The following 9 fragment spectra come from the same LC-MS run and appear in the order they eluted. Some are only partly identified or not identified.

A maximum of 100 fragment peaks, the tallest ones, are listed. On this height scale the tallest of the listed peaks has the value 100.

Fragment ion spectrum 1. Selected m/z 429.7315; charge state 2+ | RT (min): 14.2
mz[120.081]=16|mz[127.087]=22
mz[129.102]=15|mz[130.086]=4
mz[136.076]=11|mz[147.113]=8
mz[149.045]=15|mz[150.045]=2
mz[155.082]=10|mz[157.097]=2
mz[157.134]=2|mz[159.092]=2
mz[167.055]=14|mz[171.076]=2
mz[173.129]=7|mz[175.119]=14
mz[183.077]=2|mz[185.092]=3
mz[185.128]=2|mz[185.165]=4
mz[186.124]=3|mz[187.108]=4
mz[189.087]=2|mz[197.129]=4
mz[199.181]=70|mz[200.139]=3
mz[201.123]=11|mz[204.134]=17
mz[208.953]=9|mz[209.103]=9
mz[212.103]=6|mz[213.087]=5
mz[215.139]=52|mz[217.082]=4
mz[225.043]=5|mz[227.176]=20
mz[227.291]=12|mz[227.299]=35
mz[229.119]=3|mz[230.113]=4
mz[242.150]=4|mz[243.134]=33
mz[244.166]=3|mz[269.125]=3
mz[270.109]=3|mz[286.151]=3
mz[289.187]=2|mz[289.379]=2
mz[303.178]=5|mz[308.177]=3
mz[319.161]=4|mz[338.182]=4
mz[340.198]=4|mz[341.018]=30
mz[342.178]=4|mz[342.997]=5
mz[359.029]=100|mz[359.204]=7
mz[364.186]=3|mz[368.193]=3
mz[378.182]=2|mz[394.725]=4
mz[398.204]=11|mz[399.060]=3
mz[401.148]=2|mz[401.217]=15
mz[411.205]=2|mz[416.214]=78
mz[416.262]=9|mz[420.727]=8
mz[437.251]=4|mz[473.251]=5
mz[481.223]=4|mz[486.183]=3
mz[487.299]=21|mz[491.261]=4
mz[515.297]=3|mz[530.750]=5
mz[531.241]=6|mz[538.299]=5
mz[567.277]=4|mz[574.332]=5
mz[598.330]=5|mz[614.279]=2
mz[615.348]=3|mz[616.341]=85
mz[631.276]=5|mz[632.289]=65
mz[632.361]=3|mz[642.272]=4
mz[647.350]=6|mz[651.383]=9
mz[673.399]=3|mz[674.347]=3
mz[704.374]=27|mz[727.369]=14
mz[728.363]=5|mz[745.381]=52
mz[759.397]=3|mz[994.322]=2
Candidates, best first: {"ILTDPDGK": 0.99}
Annotation: y1-H2O 129.102 | y1-NH3 130.086 | y1 147.113 | y2-H2O 186.124 | y2-NH3 187.108 | a2 199.181 | y2 204.134 | b2 227.176 | internal PDG 270.109 | y3 319.161 | y7-H2O 2+ 364.186 | y4-H2O 398.204 | y4 416.214 | precursor-H2O 2+ 420.727 | y5 531.241 | y6-H2O 614.279 | y6 632.289 | y7-H2O 727.369

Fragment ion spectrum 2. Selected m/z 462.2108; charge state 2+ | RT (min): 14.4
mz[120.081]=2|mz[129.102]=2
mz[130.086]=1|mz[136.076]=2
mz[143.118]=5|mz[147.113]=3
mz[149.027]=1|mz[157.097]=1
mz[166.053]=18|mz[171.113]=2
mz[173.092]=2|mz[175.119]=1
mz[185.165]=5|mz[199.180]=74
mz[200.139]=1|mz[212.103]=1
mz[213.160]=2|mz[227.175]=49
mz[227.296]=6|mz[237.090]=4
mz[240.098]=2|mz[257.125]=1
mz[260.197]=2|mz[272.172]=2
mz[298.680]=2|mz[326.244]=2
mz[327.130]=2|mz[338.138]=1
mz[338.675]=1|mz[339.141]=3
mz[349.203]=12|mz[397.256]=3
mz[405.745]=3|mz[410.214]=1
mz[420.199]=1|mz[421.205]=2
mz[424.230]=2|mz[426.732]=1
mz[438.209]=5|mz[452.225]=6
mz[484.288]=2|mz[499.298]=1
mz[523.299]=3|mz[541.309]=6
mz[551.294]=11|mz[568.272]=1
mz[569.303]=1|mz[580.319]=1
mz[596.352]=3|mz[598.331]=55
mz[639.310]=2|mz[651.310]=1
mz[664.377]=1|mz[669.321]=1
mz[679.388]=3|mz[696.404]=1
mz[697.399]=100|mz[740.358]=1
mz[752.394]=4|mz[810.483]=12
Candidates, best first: {"QQSLETAM[Oxidation]": 0.70}
Annotation: y1 166.053 | y2-CH4SO 173.092 | y2 237.090 | b2-NH3 240.098 | b2 257.125 | b3-NH3 327.130 | y3 338.138 | b5-H2O 568.272 | b6-H2O 669.321 | b7-H2O 740.358

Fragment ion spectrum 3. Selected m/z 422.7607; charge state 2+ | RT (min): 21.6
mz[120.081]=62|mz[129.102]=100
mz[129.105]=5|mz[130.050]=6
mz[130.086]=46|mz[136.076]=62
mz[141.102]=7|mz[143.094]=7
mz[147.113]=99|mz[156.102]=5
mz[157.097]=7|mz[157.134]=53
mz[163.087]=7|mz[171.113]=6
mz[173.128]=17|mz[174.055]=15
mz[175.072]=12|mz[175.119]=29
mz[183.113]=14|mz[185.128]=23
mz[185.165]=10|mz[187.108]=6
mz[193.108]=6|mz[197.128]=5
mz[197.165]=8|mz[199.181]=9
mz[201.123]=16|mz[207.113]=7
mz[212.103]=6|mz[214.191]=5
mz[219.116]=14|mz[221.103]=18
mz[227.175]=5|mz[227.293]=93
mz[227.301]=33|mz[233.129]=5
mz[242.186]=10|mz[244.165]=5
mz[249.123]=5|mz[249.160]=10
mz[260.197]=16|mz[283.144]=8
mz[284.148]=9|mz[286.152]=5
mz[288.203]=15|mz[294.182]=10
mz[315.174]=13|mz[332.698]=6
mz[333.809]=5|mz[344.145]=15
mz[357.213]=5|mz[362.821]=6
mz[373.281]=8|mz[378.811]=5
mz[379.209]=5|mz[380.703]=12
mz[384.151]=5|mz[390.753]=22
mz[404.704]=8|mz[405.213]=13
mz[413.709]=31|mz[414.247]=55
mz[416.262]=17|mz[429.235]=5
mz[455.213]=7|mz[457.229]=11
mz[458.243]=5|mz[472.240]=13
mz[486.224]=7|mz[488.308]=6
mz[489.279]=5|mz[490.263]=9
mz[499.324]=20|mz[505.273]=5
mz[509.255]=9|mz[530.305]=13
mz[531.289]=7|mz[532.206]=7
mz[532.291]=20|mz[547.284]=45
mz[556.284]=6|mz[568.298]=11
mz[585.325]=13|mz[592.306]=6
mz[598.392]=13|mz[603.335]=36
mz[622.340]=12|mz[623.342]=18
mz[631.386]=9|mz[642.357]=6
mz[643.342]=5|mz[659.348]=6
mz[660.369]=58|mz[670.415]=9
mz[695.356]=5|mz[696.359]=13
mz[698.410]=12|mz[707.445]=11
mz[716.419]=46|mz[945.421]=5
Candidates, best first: {"KLN[Deamidated]DLIK": 0.98}
Annotation: y1-H2O 129.102 | y1-NH3 130.086 | y1 147.113 | a2 214.191 | b2 242.186 | y2 260.197 | internal LN[Deamidated]D 344.145 | b3 357.213 | y3 373.281 | precursor-NH3 2+ 414.247 | b4-NH3 455.213 | internal LN[Deamidated]DL 457.229 | b4 472.240 | y4 488.308 | b5-NH3 568.298 | b5 585.325 | y5 603.335 | a6 670.415 | b6 698.410 | y6 716.419

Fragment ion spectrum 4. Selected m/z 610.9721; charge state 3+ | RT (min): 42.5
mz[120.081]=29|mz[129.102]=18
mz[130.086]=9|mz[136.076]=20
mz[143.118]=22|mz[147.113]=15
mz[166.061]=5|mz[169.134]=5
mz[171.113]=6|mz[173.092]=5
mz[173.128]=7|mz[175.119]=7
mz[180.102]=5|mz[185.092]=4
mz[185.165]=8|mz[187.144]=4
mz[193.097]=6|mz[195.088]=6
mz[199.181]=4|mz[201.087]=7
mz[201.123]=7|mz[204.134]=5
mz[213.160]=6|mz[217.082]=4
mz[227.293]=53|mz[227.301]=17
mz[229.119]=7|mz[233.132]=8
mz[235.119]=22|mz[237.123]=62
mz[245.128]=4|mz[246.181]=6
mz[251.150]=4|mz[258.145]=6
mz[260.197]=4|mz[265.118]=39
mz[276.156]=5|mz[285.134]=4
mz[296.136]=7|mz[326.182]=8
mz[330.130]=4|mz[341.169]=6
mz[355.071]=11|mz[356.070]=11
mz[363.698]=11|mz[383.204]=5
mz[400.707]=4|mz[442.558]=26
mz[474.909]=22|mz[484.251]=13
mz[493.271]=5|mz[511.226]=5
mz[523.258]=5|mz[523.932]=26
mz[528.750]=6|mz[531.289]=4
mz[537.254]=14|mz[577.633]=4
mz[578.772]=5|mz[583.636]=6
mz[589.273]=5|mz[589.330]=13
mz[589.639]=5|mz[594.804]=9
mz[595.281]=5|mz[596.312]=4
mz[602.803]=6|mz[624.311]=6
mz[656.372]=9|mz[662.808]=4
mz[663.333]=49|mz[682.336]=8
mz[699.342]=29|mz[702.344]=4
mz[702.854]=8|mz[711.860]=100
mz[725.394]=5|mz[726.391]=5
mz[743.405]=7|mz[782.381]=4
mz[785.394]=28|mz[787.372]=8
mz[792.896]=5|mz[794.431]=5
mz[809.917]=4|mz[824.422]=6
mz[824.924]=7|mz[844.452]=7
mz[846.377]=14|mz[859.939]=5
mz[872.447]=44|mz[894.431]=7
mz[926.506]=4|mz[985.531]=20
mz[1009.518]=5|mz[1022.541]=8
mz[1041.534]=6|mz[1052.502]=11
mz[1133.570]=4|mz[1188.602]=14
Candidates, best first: {"AVDRTLSELM[Oxidation]SQTGHLG": 0.99}
Annotation: a2 143.118 | b2 171.113 | a3 258.145 | y3 326.182 | y7-H2O 2+ 341.169 | y4 383.204 | y5 484.251 | b9 2+ 493.271 | precursor-CH4SO 3+ 589.639 | y6-NH3 595.281 | b6 656.372 | y7 699.342 | b7-H2O 725.394 | b7 743.405 | y8-CH4SO 782.381 | a8 844.452 | y8 846.377 | b8 872.447 | b9 985.531

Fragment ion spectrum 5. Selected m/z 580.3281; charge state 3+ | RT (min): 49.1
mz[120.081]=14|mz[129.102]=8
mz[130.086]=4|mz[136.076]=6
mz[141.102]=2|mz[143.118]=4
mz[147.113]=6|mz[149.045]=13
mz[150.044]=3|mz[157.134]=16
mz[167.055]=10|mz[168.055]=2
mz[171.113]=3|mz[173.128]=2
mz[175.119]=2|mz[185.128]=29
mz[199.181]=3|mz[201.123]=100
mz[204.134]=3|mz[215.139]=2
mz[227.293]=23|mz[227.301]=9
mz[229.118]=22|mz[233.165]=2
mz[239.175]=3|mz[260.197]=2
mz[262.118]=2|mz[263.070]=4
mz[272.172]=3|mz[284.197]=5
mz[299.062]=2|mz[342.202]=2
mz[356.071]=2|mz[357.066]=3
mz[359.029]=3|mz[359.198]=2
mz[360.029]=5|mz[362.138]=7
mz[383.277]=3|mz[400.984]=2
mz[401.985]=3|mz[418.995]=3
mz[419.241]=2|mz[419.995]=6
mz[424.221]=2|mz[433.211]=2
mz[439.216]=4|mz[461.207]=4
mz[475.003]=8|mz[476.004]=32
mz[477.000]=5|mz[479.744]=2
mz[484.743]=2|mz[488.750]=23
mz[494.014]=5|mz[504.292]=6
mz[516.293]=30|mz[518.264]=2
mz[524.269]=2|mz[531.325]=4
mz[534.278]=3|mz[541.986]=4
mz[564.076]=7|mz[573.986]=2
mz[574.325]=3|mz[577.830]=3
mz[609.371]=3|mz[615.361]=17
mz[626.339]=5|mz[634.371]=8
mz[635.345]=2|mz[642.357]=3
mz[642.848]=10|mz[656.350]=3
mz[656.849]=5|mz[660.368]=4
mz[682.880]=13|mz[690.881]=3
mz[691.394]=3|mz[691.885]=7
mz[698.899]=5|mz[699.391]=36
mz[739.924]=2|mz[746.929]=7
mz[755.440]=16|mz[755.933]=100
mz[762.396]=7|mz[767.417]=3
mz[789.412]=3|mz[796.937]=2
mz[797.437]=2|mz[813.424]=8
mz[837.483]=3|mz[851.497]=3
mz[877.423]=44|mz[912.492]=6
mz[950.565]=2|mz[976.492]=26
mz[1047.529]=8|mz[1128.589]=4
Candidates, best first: {"DILLRPELEELRN[Deamidated]K": 0.95}
Annotation: y1-H2O 129.102 | y1-NH3 130.086 | y1 147.113 | a2 201.123 | b2 229.118 | b3 342.202 | internal LLR 383.277 | b7 2+ 419.241 | y12 3+ 504.292 | y4 531.325 | y13 3+ 541.986 | precursor-H2O 3+ 574.325 | y5-H2O 642.357 | y10 2+ 642.848 | y5 660.368 | y11-NH3 2+ 690.881 | y11 2+ 699.391 | y12-H2O 2+ 746.929 | y12 2+ 755.933 | y6 789.412 | b13 2+ 796.937 | b13 2+ isotope 797.437 | b7 837.483 | b8 950.565 | y9 1128.589

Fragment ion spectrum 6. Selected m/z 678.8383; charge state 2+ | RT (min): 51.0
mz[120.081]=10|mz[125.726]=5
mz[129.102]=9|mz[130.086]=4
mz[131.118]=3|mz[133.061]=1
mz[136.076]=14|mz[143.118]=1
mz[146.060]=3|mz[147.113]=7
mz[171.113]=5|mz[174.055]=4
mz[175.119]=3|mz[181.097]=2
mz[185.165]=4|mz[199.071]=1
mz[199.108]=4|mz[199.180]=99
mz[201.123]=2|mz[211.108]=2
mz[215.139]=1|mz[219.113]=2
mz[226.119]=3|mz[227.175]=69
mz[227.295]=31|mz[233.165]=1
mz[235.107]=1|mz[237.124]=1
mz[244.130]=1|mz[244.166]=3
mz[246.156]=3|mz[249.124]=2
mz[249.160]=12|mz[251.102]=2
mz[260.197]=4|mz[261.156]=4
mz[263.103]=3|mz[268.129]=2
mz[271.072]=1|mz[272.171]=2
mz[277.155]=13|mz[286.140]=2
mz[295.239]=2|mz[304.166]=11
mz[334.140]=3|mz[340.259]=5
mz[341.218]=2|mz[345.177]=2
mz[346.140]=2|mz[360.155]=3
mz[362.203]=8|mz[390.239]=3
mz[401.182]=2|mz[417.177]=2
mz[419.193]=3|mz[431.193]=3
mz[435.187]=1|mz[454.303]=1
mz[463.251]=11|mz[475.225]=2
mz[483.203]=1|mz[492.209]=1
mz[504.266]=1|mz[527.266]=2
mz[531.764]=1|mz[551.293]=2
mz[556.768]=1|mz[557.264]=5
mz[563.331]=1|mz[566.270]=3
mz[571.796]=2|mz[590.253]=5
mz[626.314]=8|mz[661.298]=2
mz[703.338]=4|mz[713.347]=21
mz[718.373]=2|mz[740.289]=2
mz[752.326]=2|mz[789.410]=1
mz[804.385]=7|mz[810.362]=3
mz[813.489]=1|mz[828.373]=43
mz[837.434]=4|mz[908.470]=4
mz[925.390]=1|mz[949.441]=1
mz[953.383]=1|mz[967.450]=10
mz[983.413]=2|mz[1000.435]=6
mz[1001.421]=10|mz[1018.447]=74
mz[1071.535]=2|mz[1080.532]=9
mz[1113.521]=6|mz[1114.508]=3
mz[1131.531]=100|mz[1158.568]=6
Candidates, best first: {"PTSYAGYIEDLK": 0.85}
Annotation: y1-H2O 129.102 | y1-NH3 130.086 | Y immonium 136.076 | y1 147.113 | a2 171.113 | b2-H2O 181.097 | b2 199.108 | y2 260.197 | b3-H2O 268.129 | b3 286.140 | b4-H2O 431.193 | y4 504.266 | y9-H2O 2+ 527.266 | y7 837.434 | y8 908.470 | y9 1071.535 | y10 1158.568

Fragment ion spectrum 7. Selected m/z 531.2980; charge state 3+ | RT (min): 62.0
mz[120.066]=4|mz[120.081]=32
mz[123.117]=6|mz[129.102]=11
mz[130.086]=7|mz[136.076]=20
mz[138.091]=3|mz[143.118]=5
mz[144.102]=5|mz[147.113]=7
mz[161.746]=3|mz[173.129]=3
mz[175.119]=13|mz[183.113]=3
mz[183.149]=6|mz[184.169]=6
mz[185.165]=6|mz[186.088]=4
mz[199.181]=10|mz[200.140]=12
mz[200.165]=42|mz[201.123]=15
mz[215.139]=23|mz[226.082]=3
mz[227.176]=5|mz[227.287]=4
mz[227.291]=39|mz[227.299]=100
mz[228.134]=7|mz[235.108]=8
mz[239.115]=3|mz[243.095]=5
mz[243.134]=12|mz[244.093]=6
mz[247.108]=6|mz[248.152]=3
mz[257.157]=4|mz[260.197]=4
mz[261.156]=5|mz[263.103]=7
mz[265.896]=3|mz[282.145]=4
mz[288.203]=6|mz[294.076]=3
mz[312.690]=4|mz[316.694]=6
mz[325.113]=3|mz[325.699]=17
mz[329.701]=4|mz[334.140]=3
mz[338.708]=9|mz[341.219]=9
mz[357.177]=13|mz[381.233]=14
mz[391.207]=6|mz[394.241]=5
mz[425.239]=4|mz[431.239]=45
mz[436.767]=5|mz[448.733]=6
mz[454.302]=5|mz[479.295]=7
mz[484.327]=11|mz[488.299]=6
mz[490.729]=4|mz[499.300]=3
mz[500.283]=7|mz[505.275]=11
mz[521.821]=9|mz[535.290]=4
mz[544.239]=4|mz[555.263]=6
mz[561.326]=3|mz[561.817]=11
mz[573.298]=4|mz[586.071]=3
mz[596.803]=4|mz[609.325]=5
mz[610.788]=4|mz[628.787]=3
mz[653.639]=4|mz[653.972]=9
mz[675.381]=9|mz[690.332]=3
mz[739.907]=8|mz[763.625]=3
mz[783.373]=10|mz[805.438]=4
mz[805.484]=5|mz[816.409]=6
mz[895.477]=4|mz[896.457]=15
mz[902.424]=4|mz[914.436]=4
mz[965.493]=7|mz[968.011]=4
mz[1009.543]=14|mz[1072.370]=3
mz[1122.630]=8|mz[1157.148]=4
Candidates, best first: {"LENLLLLDLQHN[Deamidated]R": 0.80, "LENLLLLDLQ[Deamidated]HNR": 0.20}
Annotation, taking the likeliest candidate: y1 175.119 | a2 215.139 | b2 243.134 | b3 357.177 | y7 2+ 448.733 | y8 2+ 505.275 | y4 555.263 | y9 2+ 561.817 | y11 2+ 675.381 | y12 2+ 739.907 | y6 783.373 | y7 896.457 | y8 1009.543 | y9 1122.630

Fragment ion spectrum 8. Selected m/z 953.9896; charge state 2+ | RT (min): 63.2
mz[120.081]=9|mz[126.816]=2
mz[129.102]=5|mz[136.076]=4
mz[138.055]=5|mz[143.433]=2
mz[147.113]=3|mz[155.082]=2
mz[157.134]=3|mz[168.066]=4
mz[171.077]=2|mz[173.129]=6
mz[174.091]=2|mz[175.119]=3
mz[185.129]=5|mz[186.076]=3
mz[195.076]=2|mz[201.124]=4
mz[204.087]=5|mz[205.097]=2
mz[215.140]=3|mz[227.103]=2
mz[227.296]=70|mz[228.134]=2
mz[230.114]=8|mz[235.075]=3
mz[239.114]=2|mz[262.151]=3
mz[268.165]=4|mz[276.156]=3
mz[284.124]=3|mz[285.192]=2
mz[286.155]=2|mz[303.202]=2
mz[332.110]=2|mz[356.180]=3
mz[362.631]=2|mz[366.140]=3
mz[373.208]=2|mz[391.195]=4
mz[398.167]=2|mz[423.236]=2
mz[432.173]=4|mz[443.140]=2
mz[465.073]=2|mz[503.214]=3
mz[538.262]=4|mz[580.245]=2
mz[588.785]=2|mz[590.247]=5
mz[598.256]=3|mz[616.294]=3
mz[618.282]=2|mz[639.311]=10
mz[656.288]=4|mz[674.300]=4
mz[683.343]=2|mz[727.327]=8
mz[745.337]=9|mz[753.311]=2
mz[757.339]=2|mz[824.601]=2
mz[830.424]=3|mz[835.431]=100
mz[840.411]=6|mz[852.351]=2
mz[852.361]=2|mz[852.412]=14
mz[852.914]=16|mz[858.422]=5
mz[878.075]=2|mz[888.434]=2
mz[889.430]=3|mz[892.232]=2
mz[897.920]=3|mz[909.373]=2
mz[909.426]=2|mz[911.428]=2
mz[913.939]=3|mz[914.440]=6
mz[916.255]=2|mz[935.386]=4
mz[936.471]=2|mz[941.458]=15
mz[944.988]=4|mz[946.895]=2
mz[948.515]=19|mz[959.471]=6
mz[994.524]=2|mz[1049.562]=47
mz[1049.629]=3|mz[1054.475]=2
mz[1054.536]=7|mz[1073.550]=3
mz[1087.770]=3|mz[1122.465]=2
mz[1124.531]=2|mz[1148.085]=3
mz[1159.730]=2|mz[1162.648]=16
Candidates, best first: {"LATQSN[Deamidated]EITIPVTFESR": 0.65, "LATQ[Deamidated]SNEITIPVTFESR": 0.35}
Annotation, taking the likeliest candidate: F immonium 120.081 | a2 157.134 | internal VT-CO 173.129 | y1 175.119 | b2 185.129 | internal VT 201.124 | internal IT 215.140 | internal TQ 230.114 | y2 262.151 | b3-H2O 268.165 | internal SN[Deamidated]E 332.110 | y3 391.195 | internal TQSN[Deamidated] 432.173 | y4 538.262 | b6 616.294 | y5 639.311 | b7-H2O 727.327 | b7 745.337 | a8 830.424 | y7 835.431 | b8-H2O 840.411 | b8 858.422 | b9-H2O 941.458 | precursor-H2O 2+ 944.988 | y8 948.515 | b9 959.471 | y9 1049.562 | b10-H2O 1054.536 | y10 1162.648

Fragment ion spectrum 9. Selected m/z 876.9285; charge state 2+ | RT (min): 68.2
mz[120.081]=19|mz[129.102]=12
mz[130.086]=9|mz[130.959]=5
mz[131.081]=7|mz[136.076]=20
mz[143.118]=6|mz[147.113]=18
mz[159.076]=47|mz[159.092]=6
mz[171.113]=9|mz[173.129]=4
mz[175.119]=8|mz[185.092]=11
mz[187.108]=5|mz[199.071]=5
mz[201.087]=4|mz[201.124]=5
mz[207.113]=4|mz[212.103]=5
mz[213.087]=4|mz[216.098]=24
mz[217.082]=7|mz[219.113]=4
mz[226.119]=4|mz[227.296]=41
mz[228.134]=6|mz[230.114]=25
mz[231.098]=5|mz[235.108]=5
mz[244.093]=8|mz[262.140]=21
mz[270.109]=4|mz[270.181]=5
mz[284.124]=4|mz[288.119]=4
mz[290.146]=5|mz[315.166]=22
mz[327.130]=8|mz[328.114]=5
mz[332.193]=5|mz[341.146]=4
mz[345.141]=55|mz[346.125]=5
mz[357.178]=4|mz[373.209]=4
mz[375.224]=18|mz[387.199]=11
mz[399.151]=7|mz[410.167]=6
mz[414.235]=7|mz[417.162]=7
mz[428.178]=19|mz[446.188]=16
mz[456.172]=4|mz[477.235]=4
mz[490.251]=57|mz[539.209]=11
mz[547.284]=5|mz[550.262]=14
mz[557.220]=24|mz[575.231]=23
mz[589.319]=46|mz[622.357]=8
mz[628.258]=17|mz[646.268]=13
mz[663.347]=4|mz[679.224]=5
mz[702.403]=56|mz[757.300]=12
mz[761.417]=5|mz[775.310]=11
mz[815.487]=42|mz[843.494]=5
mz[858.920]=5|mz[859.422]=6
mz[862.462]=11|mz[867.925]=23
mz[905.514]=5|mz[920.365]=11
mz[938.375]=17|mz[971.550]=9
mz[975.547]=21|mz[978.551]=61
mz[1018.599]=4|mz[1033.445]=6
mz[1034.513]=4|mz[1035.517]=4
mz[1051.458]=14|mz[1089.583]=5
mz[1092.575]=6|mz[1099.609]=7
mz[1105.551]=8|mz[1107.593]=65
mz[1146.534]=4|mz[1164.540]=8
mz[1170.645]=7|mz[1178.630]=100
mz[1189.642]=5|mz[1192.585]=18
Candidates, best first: {"SDVDM[Oxidation]DVLTTLSLGDR": 0.70}
Annotation: y1 175.119 | b3-H2O 284.124 | y2 290.146 | b4-H2O 399.151 | b4 417.162 | y5 547.284 | b6 679.224 | y7 761.417 | y8 862.462 | y9 975.547 | y11 1189.642

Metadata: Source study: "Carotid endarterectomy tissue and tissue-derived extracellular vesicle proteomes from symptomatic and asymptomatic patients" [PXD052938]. Sample source (organism): Homo sapiens. Carotid endarterectomy specimens from symptomatic and asymptomatic patients were dissected into the maximally diseased plaque zone and adjacent marginal zones. Extracellular vesicles were isolated from each region and profiled by label-free proteomics alongside a subset of intact tissues. The aim is to see how the plaque vesicle proteome differs by symptom status and tissue region. Proteolytic enzyme: trypsin. Instrument: Orbitrap Exploris 480, HCD.